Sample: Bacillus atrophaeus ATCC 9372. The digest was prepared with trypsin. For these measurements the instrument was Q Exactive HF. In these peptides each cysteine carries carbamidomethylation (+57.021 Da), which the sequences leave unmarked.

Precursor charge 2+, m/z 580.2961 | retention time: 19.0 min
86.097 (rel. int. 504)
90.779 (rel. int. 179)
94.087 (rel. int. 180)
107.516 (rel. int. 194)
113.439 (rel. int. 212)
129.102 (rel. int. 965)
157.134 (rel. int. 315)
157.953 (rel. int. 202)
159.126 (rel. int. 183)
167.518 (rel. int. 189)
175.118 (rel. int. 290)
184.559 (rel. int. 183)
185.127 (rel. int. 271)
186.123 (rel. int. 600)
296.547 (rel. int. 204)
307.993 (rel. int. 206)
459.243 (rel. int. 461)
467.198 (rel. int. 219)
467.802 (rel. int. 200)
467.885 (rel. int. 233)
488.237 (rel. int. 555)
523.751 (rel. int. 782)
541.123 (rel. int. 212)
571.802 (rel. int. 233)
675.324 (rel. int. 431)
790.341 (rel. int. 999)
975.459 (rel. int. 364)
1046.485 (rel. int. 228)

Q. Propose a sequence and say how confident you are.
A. IAGKDTDFHR
Estimated confidence: 0.99

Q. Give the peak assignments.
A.
mz,ion
175.118,y1
459.243,y3
675.324,y5
790.341,y6
975.459,y8
488.237,y8++
1046.485,y9
523.751,y9++
185.127,b2
157.134,a2
186.123,internal-GK
86.097,Imm-L/I